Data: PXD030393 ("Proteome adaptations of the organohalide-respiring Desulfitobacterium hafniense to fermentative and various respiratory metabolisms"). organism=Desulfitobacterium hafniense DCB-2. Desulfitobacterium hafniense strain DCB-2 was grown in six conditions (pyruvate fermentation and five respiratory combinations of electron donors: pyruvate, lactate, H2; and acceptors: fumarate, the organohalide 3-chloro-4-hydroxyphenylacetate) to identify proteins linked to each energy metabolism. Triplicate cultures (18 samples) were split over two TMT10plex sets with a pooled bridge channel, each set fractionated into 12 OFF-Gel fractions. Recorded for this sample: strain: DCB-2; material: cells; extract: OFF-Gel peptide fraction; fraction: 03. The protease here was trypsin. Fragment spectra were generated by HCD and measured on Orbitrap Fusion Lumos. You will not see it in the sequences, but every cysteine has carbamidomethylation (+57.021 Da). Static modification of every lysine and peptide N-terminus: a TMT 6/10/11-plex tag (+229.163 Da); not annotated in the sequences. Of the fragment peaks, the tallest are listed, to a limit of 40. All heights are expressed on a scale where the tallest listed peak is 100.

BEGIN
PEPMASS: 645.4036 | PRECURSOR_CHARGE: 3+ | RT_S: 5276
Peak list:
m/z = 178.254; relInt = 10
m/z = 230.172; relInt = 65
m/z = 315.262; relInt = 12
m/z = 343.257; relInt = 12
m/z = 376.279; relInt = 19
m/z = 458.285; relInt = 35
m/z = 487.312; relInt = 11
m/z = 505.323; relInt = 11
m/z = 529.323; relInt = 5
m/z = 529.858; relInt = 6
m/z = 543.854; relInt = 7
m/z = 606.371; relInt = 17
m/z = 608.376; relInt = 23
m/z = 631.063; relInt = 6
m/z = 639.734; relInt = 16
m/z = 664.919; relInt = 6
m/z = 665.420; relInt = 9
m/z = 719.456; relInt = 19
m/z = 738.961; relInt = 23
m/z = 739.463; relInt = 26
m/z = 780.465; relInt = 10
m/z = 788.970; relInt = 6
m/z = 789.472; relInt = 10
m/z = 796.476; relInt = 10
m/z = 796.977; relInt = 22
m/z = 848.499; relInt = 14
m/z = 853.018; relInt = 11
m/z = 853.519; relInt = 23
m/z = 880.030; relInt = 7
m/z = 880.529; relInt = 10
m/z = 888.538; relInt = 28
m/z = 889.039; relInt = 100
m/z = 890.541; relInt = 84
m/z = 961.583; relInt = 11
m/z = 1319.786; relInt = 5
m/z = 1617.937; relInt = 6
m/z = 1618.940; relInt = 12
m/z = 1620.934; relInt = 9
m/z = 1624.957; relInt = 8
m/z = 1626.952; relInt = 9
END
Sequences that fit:
* IDASKLELTEK 0.99
PTMs: only the fixed ones
Mass error: +9.6 ppm
Share of listed intensity explained: 48%
Bond coverage: 9 of 10
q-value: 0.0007
Protein: Small ribosomal subunit protein uS5 (rpsE, B8G1Y3)
Residues: 4-14
Protein's organism: Desulfitobacterium hafniense
Peaks accounted for: 230.172 [cleaved tag] | 315.262 [a1] | 343.257 [b1] | 376.279 [y1] | 458.285 [b2] | 487.312 [b5++] | 505.323 [y2] | 529.323 [b3] | 543.854 [b6++] | 606.371 [y3] | 608.376 [b7++] | 639.734 [precursor-NH3+++] | 664.919 [b8++] | 665.420 [b8++ isotope] | 719.456 [y4] | 738.961 [y9++] | 739.463 [y9++ isotope] | 796.476 [y10++] | 848.499 [y5] | 961.583 [y6]